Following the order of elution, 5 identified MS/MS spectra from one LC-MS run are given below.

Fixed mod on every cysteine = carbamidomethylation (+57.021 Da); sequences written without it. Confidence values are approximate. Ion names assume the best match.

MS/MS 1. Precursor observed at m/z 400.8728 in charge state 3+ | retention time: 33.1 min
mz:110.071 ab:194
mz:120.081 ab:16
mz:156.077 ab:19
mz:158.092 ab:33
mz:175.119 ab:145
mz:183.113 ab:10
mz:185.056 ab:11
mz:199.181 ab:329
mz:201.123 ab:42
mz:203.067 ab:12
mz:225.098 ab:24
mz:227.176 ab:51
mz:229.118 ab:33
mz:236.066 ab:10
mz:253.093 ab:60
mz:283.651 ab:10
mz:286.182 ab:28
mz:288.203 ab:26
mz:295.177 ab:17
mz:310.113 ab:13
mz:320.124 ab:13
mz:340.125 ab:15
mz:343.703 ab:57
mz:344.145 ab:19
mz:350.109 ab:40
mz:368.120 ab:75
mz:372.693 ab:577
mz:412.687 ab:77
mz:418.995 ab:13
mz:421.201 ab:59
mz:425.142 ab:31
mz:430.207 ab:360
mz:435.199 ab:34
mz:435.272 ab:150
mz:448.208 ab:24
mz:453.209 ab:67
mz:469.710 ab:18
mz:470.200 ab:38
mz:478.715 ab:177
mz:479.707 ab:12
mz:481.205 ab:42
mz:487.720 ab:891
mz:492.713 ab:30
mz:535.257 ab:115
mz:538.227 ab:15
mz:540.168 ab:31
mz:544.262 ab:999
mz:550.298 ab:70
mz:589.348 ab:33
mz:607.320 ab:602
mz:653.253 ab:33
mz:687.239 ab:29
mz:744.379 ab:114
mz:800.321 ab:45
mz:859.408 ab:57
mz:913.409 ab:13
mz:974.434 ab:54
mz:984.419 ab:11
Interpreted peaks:
175.119: y1 +R
288.203: y2 +I
435.272: y3 +F
550.298: y4 +D
607.320: y5 +G
744.379: y6 +H
372.693: y6++
859.408: y7 +D
430.207: y7++
974.434: y8 +D
487.720: y8++
544.262: y9++ +L
227.176: b2 +LL
913.409: b8
158.092: y1-NH3
421.201: y7-H2O++
478.715: y8-H2O++
535.257: y9-H2O++
199.181: a2
201.123: int LD-CO
225.098: int DH-CO
229.118: int LD
253.093: int DH
310.113: int DHG
320.124: int GDF
344.145: int LDD
368.120: int DDH
425.142: int DDHG
481.205: int LDDH
110.071: imm H
120.081: imm F
Candidate sequences:
1. LLDDHGDFIR, 0.99
PTMs: none
Mass error: +2.6 ppm
Explained intensity: 88%
From protein: Unconventional myosin-VI (MYO6, Q9UM54)
Position in protein: 310-319

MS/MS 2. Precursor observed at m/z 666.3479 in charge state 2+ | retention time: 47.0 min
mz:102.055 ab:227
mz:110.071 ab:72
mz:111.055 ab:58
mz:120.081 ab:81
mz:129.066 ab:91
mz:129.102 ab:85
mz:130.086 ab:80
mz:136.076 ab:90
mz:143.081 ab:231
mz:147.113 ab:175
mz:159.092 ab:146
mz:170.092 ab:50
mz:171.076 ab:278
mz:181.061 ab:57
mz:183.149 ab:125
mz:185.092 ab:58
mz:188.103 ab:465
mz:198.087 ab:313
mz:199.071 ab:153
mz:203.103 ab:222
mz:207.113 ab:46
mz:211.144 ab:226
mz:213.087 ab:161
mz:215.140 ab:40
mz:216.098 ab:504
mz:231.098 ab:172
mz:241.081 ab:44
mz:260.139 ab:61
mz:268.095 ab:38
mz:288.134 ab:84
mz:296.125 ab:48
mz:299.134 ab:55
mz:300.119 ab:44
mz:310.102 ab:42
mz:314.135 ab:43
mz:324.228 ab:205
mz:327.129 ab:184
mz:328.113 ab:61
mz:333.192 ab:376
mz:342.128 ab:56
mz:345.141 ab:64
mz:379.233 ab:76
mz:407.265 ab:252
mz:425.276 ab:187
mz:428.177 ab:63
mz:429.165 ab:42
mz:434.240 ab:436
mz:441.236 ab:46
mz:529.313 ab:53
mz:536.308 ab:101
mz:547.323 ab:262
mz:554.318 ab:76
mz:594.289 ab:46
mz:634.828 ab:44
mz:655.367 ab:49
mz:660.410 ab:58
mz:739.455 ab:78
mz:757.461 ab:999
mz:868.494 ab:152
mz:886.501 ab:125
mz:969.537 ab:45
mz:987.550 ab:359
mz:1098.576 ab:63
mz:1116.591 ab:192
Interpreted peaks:
147.113: y1 +K
333.192: y2 +W
434.240: y3 +T
547.323: y4 +L
660.410: y5 +L
757.461: y6 +P
379.233: y6++
886.501: y7 +E
987.550: y8 +T
1116.591: y9 +E
216.098: b2 +NT
345.141: b3 +E
129.102: y1-H2O
130.086: y1-NH3
529.313: y4-H2O
739.455: y6-H2O
868.494: y7-H2O
969.537: y8-H2O
1098.576: y9-H2O
198.087: b2-H2O
199.071: b2-NH3
327.129: b3-H2O
328.113: b3-NH3
428.177: b4-H2O
429.165: b4-NH3
188.103: a2
183.149: int PL-CO
203.103: int TE-CO
211.144: int PL
213.087: int TE-H2O
215.140: int LT
231.098: int TE
260.139: int TW-CO
288.134: int TW
324.228: int PLL
425.276: int PLLT
441.236: int TEPL
102.055: imm E
159.092: imm W
Candidate sequences:
1. NTETEPLLTWK, 0.99
PTMs: none
Mass error: +3.3 ppm
Explained intensity: 78%
From protein: Na(+)/dicarboxylate cotransporter 3 (SLC13A3, Q8WWT9)
Position in protein: 409-419

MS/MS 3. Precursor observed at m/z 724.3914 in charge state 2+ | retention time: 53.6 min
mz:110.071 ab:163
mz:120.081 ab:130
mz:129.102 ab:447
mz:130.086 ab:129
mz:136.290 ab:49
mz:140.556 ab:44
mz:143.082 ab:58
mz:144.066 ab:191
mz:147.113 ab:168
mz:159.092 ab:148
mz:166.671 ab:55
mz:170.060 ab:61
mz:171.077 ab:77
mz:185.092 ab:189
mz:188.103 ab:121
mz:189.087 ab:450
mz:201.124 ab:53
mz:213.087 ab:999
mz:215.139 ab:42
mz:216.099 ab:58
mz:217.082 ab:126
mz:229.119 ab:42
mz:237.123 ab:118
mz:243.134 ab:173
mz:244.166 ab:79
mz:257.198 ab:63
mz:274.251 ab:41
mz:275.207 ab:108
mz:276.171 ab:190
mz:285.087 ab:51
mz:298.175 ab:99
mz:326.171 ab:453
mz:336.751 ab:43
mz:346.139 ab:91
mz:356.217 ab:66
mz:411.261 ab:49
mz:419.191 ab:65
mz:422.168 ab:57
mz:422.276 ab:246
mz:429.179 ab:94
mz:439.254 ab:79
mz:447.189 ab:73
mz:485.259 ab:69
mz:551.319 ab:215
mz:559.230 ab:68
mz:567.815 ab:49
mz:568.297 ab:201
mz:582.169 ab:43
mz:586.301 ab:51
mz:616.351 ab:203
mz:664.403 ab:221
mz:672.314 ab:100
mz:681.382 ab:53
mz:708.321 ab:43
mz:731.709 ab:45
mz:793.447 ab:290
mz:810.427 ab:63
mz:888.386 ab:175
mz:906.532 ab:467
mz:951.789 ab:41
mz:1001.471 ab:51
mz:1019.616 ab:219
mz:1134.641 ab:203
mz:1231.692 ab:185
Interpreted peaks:
147.113: y1 +K
275.207: y2 +K
422.276: y3 +F
551.319: y4 +E
664.403: y5 +I
793.447: y6 +E
906.532: y7 +L
1019.616: y8 +I
1134.641: y9 +D
1231.692: y10 +P
616.351: y10++
217.082: b2 +N[Deamidated]T
129.102: y1-H2O
130.086: y1-NH3
257.198: y2-H2O
189.087: a2
326.171: int PDI
356.217: int ILE
439.254: int PDIL
485.259: int LEIE
568.297: int PDILE
681.382: int PDILEI
120.081: imm F
Candidate sequences:
1. N[Deamidated]TPDILEIEFKK, 0.99
PTMs: deamidation on N1
Mass error: +5.3 ppm
Explained intensity: 53%
From protein: Argininosuccinate synthase (ASS1, P00966)
Position in protein: 218-229

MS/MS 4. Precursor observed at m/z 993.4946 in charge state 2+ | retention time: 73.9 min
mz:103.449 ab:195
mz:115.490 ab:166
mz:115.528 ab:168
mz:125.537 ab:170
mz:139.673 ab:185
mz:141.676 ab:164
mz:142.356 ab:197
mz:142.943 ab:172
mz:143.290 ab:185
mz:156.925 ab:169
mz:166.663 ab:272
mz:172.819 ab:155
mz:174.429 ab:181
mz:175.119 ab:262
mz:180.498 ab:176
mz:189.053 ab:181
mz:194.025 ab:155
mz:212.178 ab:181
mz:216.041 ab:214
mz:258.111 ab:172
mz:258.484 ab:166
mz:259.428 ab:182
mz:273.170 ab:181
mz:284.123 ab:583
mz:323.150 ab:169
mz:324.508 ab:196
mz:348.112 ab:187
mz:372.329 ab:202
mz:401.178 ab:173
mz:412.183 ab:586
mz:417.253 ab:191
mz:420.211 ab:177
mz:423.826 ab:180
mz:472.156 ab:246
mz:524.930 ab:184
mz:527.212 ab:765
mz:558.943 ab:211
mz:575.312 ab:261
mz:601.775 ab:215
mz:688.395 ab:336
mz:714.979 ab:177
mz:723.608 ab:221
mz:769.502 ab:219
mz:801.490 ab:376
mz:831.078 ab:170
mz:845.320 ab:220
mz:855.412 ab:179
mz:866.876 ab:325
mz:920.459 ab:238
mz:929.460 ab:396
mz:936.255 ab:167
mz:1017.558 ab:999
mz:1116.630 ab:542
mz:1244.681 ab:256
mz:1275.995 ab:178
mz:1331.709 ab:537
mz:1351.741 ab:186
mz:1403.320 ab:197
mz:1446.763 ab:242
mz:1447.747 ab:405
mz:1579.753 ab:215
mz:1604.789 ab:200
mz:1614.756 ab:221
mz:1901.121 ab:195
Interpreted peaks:
175.119: y1 +R
417.253: y3 +LE
575.312: y5 +SA
688.395: y6 +L
801.490: y7 +I
1017.558: y9 +SE
1116.630: y10 +V
1244.681: y11 +Q
1331.709: y12 +S
1446.763: y13 +D
929.460: y17++
412.183: b5
920.459: y17-H2O++
284.123: int PGE
527.212: int PGEQD
Candidate sequences:
1. GAPGEQDSQVSEILSALER, 0.99
PTMs: none
Mass error: +2.3 ppm
Explained intensity: 41%
From protein: EMILIN-1 (EMILIN1, Q9Y6C2)
Position in protein: 484-502

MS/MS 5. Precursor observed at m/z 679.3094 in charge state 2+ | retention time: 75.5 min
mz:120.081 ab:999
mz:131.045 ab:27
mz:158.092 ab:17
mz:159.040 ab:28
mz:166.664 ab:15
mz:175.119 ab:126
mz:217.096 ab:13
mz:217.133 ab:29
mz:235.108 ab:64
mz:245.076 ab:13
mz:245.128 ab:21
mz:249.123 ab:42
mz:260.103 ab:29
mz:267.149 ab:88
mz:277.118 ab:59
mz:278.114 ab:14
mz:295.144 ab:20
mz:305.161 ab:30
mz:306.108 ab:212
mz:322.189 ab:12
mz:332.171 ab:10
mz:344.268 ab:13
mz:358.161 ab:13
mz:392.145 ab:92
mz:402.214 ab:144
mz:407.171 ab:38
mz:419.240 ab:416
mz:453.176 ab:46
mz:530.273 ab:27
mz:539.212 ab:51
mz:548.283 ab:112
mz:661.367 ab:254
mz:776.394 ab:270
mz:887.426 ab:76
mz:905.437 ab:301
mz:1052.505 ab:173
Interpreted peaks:
175.119: y1 +R
322.189: y2 +F
419.240: y3 +P
548.283: y4 +E
661.367: y5 +L
776.394: y6 +D
905.437: y7 +E
1052.505: y8 +F
159.040: b1 +[Carbamyl]-D
306.108: b2 +F
453.176: b3 +F
158.092: y1-NH3
305.161: y2-NH3
402.214: y3-NH3
530.273: y4-H2O
887.426: y7-H2O
131.045: a1
278.114: a2
217.133: int PF-CO
245.076: int ED
245.128: int PF
249.123: int FE-CO
267.149: int FF-CO
277.118: int FE
295.144: int FF
358.161: int EDL
392.145: int FED
539.212: int FFED
120.081: imm F
Candidate sequences:
1. [Carbamyl]-DFFEDLEPFR, 0.99
PTMs: carbamylation on the N-terminus
Mass error: +4.1 ppm
Explained intensity: 95%
From protein: Calnexin (CANX, P27824)
Position in protein: 406-415

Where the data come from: The analysed material came from Homo sapiens. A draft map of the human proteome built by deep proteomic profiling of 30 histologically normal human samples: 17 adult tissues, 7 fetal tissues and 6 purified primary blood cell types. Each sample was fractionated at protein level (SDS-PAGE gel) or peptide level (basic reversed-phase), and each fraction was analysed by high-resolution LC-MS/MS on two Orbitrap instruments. The sample: clinical group: histologically normal; time: adult; material: kidney; extract: basic reversed-phase peptide fractionation; method: basic reversed-phase fractionation, LTQ Orbitrap Velos; fraction: 08. Fragmentation: HCD.